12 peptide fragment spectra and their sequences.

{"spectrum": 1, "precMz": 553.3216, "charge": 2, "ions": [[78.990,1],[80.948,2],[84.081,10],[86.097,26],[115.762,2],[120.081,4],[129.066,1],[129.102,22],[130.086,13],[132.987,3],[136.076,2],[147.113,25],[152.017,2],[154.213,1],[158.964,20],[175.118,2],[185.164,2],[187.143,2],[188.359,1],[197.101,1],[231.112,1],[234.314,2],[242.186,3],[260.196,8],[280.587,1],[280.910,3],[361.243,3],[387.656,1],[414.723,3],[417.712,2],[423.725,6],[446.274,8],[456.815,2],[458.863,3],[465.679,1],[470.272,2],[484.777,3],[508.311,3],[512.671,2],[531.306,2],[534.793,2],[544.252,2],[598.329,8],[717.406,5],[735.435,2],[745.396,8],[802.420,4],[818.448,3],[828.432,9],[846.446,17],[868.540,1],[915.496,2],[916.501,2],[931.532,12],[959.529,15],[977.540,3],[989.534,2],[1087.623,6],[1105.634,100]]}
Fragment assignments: 147.11 is y1 +K, 260.20 is y2 +L, 361.24 is y3 +T, 508.31 is y4 +F, 735.44 is y6 +VQ, 446.27 is y7^2 +R, 470.27 is b4, 598.33 is b5 +Q, 745.40 is b6 +F, 846.45 is b7 +T, 423.73 is b7^2, 959.53 is b8 +L, 129.10 is y1-H2O, 130.09 is y1-NH3, 242.19 is y2-H2O, 989.53 is y8-NH3, 828.43 is b7-H2O, 414.72 is b7-H2O^2, 717.41 is a6, 818.45 is a7, 931.53 is a8, 1105.63 is parent, 531.31 is internal RVQF, 84.08 is immonium K-NH3, 86.10 is immonium L/I, 120.08 is immonium F
Interpretation: VDRVQFTLK, 0.99
Mods: none
Share of listed intensity explained: 79%
Organism: Nitrososphaera viennensis

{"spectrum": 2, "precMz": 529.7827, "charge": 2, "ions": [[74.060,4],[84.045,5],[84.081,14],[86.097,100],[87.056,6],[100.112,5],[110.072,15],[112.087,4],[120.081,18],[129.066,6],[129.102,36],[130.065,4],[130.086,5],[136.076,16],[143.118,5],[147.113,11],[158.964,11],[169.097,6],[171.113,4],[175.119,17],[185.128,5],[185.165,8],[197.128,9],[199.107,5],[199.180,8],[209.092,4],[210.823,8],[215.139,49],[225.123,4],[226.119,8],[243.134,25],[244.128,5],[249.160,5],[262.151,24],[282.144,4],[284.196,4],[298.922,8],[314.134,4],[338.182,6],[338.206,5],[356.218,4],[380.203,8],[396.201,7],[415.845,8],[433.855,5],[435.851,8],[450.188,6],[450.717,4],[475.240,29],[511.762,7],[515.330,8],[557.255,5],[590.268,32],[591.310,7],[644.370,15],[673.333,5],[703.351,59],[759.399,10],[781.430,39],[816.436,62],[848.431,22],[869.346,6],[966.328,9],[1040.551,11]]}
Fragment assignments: 175.12 is y1 +R, 338.18 is y2 +Y, 475.24 is y3 +H, 590.27 is y4 +D, 703.35 is y5 +L, 816.44 is y6 +I, 243.13 is b2 +EI, 356.22 is b3 +I, 225.12 is b2-H2O, 338.21 is b3-H2O, 215.14 is a2, 84.05 is immonium E-H2O, 86.10 is immonium L/I, 110.07 is immonium H, 112.09 is immonium R-NH3, 136.08 is immonium Y
Interpretation: EIILDHYR, 0.99
Mods: none
Share of listed intensity explained: 50%
Organism: Nitrososphaera viennensis

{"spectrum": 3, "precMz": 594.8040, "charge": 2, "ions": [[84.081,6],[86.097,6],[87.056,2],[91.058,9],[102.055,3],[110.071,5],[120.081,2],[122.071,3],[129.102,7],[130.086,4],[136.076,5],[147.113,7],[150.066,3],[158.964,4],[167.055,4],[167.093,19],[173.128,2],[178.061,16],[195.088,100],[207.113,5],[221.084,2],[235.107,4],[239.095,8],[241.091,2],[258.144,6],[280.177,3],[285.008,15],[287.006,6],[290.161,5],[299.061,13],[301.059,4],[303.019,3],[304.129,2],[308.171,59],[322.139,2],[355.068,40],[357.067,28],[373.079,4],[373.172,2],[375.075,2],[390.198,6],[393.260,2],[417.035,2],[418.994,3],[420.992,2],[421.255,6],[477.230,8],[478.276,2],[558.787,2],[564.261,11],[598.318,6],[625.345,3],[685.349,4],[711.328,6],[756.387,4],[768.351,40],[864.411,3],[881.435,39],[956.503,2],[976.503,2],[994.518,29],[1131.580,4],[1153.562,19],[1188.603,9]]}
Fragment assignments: 147.11 is y1 +K, 390.20 is y3 +NE, 477.23 is y4 +S, 564.26 is y5 +S, 711.33 is y6 +F, 768.35 is y7 +G, 881.44 is y8 +L, 994.52 is y9 +L, 1131.58 is y10 +H, 195.09 is b2 +GH, 308.17 is b3 +L, 421.26 is b4 +L, 478.28 is b5 +G, 625.35 is b6 +F, 129.10 is y1-H2O, 130.09 is y1-NH3, 258.14 is y2-H2O, 373.17 is y3-NH3, 864.41 is y8-NH3, 976.50 is y9-H2O, 290.16 is b3-H2O, 167.09 is a2, 280.18 is a3, 393.26 is a4, 1188.60 is parent, 207.11 is internal FS-CO, 235.11 is internal FS, 304.13 is internal FSS-H2O, 322.14 is internal FSS, 84.08 is immonium K-NH3, 86.10 is immonium L/I, 87.06 is immonium N, 102.06 is immonium E, 110.07 is immonium H, 120.08 is immonium F
Interpretation: GHLLGFSSNEK, 0.99
Mods: none
Share of listed intensity explained: 66%
Organism: Nitrososphaera viennensis

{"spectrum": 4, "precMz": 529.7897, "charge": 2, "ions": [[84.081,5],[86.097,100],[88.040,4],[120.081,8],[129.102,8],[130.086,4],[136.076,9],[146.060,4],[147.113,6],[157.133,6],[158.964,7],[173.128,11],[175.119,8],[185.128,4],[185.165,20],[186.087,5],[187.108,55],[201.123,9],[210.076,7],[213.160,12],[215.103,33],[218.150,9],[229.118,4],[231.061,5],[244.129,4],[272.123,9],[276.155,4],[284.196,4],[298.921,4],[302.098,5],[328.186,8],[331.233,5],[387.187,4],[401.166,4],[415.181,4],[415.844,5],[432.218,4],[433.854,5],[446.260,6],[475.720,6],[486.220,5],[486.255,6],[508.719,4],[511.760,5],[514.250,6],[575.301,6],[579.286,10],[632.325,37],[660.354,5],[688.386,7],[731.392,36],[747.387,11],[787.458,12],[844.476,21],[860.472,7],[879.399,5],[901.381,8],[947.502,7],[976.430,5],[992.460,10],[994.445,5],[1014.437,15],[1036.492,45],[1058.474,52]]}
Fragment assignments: 147.11 is y1 +K, 218.15 is y2 +A, 331.23 is y3 +I, 446.26 is y4 +D, 632.33 is y6 +AD, 731.39 is y7 +V, 844.48 is y8 +I, 215.10 is b2 +DV, 328.19 is b3 +I, 129.10 is y1-H2O, 130.09 is y1-NH3, 201.12 is y2-NH3, 88.04 is a1, 187.11 is a2, 157.13 is internal IA-CO, 185.13 is internal IA, 185.17 is internal VI-CO, 213.16 is internal VI, 229.12 is internal DI, 231.06 is internal DD, 284.20 is internal IVA, 302.10 is internal ADD, 401.17 is internal VADD, 415.18 is internal ADDI, 84.08 is immonium K-NH3, 86.10 is immonium L/I
Interpretation: DVIVADDIAK, 0.99
Mods: none
Share of listed intensity explained: 55%
Organism: Nitrososphaera viennensis

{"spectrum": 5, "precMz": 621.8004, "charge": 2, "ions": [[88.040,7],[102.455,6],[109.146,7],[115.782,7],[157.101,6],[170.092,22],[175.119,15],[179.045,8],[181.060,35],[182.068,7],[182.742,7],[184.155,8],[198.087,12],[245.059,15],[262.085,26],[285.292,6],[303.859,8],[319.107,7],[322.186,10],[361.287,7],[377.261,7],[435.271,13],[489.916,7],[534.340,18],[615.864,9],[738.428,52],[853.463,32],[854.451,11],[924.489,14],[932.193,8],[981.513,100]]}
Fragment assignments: 175.12 is y1 +R, 322.19 is y2 +F, 435.27 is y3 +L, 534.34 is y4 +V, 738.43 is y6 +GF, 853.46 is y7 +D, 924.49 is y8 +A, 981.51 is y9 +G, 262.09 is b2 +NM[Oxidation], 319.11 is b3 +G, 198.09 is b2-CH4SO, 245.06 is b2-NH3, 88.04 is immonium D
Interpretation: NM[Oxidation]GADGFVLFR, 0.99
Mods: oxidation on M2
Share of listed intensity explained: 65%
Organism: Nitrososphaera viennensis

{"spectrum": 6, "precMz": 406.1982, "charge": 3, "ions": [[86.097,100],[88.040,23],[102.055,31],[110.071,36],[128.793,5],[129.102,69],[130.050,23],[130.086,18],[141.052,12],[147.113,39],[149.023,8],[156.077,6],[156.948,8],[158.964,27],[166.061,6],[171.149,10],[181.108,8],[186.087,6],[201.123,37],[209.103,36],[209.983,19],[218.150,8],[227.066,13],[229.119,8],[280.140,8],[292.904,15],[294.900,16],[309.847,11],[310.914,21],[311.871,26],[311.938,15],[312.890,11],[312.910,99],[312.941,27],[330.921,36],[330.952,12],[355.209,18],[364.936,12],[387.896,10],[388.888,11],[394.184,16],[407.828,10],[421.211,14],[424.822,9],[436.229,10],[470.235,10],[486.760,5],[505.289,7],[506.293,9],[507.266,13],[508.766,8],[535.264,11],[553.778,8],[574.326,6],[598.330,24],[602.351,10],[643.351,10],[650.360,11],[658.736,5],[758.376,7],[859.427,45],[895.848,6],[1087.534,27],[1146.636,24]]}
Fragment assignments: 147.11 is y1 +K, 506.29 is y5, 643.35 is y6 +H, 758.38 is y7 +D, 859.43 is y8 +T, 486.76 is y9^2 +L, 1087.53 is y10 +D, 130.05 is b1 +[Acetyl]-S, 129.10 is y1-H2O, 130.09 is y1-NH3, 421.21 is y8-H2O^2, 535.26 is y10-H2O^2, 227.07 is b2-H2O, 102.06 is a1, 86.10 is immonium L/I, 88.04 is immonium D, 110.07 is immonium H
Interpretation: [Acetyl]-SDLTDHSSGKK, 0.99
Mods: acetylation on the N-terminus
Share of listed intensity explained: 40%
Organism: Nitrososphaera viennensis

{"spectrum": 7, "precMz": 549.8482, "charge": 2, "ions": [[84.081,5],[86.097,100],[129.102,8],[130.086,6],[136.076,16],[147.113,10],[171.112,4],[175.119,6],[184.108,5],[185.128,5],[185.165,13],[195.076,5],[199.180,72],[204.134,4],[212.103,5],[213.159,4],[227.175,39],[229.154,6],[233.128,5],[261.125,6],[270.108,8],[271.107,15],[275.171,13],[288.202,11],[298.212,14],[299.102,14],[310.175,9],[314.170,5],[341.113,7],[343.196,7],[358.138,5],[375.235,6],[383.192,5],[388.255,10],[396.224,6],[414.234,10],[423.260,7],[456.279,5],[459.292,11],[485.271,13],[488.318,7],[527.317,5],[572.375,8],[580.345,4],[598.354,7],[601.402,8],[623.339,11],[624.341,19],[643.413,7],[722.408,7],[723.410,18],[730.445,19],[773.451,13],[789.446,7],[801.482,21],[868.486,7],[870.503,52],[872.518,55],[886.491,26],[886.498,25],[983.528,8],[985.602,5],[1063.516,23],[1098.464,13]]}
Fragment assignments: 147.11 is y1 +K, 204.13 is y2 +G, 275.17 is y3 +A, 388.26 is y4 +I, 459.29 is y5 +A, 572.38 is y6 +L, 643.41 is y7 +A, 730.45 is y8 +S, 801.48 is y9 +A, 872.52 is y10 +A, 985.60 is y11 +L, 227.18 is b2 +LL, 298.21 is b3 +A, 456.28 is b5 +AS, 527.32 is b6 +A, 129.10 is y1-H2O, 130.09 is y1-NH3, 199.18 is a2, 185.13 is internal LA, 343.20 is internal LAAS, 84.08 is immonium K-NH3, 86.10 is immonium L/I
Interpretation: LLAASALAIAGK, 0.99
Mods: none
Share of listed intensity explained: 49%
Organism: Nitrososphaera viennensis

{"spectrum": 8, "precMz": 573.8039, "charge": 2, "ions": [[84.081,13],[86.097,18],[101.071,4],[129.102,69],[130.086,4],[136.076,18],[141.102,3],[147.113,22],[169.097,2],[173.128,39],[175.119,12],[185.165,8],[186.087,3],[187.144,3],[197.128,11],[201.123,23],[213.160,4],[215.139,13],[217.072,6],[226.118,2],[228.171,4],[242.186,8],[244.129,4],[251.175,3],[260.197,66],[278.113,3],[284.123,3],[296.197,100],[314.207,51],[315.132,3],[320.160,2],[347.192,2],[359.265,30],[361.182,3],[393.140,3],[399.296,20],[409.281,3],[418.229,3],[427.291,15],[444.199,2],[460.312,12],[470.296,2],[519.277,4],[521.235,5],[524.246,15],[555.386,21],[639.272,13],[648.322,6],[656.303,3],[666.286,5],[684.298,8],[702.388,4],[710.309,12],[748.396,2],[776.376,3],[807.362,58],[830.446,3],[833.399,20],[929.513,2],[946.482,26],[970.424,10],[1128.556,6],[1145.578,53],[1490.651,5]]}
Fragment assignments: 147.11 is y1 +K, 347.19 is y3 +AE, 418.23 is y4 +A, 519.28 is y5 +T, 648.32 is y6 +E, 776.38 is y7 +Q, 833.40 is y8 +G, 946.48 is y9 +L, 201.12 is b2 +TV, 314.21 is b3 +L, 129.10 is y1-H2O, 130.09 is y1-NH3, 296.20 is b3-H2O, 173.13 is a2, 226.12 is internal TAA-H2O, 244.13 is internal TAA, 315.13 is internal GQE, 84.08 is immonium K-NH3, 86.10 is immonium L/I, 101.07 is immonium Q
Interpretation: TVLGQETAAEK, 0.99
Mods: none
Share of listed intensity explained: 46%
Organism: Nitrososphaera viennensis

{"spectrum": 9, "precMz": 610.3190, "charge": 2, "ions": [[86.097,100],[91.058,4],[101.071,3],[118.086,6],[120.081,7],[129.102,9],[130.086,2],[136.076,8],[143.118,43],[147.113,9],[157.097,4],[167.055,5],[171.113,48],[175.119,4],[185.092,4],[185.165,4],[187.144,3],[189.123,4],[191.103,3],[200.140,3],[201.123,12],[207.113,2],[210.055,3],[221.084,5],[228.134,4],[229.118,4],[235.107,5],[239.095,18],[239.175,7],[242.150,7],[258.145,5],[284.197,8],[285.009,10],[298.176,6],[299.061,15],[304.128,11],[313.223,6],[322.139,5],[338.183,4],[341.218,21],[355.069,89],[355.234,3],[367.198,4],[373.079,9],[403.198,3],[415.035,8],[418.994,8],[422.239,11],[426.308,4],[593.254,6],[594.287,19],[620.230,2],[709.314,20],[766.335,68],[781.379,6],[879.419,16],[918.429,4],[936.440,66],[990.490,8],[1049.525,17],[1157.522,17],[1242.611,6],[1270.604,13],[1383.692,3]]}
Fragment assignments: 147.11 is y1 +K, 879.42 is y9, 228.13 is b2 +NI, 341.22 is b3 +L, 129.10 is y1-H2O, 130.09 is y1-NH3, 200.14 is a2, 313.22 is a3, 86.10 is immonium L/I, 120.08 is immonium F
Interpretation: NILTPGFSADGK, 0.90
Mods: none
Share of listed intensity explained: 21%
Organism: Nitrososphaera viennensis

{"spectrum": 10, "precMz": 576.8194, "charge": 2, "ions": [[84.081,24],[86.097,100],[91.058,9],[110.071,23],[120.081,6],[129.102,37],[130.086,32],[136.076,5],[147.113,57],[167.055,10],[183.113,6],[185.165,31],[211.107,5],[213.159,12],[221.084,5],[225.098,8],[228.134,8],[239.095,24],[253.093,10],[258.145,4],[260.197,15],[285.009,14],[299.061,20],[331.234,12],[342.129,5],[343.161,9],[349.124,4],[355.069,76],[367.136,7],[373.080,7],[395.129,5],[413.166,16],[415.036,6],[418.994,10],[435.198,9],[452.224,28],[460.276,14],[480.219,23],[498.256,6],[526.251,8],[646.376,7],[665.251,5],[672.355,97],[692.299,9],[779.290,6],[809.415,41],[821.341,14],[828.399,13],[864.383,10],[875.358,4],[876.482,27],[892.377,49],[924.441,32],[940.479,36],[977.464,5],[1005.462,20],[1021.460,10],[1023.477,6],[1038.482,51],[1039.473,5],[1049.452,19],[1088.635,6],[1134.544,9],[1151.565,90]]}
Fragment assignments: 147.11 is y1 +K, 646.38 is y5, 940.48 is y7 +FM[Oxidation], 213.16 is b2 +LV, 129.10 is y1-H2O, 130.09 is y1-NH3, 258.15 is y2-H2O, 876.48 is y7-CH4SO, 185.17 is a2, 84.08 is immonium K-NH3, 86.10 is immonium L/I, 120.08 is immonium F
Interpretation: LVFM[Oxidation]KLEEK, 0.90
Mods: oxidation on M4
Share of listed intensity explained: 29%
Organism: Nitrososphaera viennensis

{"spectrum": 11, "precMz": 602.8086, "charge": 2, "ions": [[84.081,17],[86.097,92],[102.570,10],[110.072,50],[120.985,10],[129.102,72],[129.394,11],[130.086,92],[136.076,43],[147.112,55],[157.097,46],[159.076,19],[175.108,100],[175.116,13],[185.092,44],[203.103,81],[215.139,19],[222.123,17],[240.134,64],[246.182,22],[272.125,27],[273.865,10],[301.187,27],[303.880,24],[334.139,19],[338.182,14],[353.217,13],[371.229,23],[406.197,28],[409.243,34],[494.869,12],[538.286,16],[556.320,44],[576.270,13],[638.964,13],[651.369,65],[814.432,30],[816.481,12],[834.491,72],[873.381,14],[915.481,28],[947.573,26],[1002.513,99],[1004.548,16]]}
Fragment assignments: 147.11 is y1 +K, 246.18 is y2 +V, 409.24 is y3 +Y, 538.29 is y4 +E, 651.37 is y5 +L, 814.43 is y6 +Y, 915.48 is y7 +T, 1002.51 is y8 +S, 203.10 is b2 +TT, 129.10 is y1-H2O, 130.09 is y1-NH3, 185.09 is b2-H2O, 272.13 is b3-H2O, 175.11 is a2, 406.20 is internal YLE, 84.08 is immonium K-NH3, 86.10 is immonium L/I, 136.08 is immonium Y
Interpretation: TTSTYLEYVK, 0.99
Mods: none
Share of listed intensity explained: 61%
Organism: Nitrososphaera viennensis

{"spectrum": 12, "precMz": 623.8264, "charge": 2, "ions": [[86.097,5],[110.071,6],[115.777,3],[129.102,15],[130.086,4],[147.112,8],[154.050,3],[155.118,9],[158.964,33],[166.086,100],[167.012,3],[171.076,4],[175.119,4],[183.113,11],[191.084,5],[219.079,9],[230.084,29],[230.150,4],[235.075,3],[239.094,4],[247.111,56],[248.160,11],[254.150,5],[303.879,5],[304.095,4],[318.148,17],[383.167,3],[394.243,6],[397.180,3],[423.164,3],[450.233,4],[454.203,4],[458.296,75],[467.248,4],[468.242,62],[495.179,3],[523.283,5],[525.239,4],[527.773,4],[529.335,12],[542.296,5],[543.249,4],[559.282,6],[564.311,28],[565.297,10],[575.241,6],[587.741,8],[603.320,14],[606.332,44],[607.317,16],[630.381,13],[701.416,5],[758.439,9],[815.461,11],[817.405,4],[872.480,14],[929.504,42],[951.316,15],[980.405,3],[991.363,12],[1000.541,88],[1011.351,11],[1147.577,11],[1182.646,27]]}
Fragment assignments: 147.11 is y1 +K, 248.16 is y2 +T, 458.30 is y4 +PL, 529.34 is y5 +A, 630.38 is y6 +T, 701.42 is y7 +A, 758.44 is y8 +G, 815.46 is y9 +G, 872.48 is y10 +G, 929.50 is y11 +G, 1000.54 is y12 +A, 1147.58 is y13 +M[Oxidation], 247.11 is b2 +VM[Oxidation], 318.15 is b3 +A, 129.10 is y1-H2O, 130.09 is y1-NH3, 230.15 is y2-H2O, 183.11 is b2-CH4SO, 254.15 is b3-CH4SO, 191.08 is internal M[Oxidation]A-CO, 219.08 is internal M[Oxidation]A, 86.10 is immonium L/I
Interpretation: VM[Oxidation]AGGGGATAPLTK, 0.99
Mods: oxidation on M2
Share of listed intensity explained: 45%
Organism: Nitrososphaera viennensis

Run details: Sample origin: Nitrososphaera viennensis EN76. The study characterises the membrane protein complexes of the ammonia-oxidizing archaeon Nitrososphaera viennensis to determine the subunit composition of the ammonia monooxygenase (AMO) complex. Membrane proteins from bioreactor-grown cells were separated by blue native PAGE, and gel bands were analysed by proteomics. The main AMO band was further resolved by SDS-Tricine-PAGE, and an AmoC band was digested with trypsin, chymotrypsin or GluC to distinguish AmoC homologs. The proteins had been digested by trypsin. Instrument of acquisition: Q Exactive HF. The peak lists were processed by MaxQuant, which moves fragments of known charge to their 1+ m/z.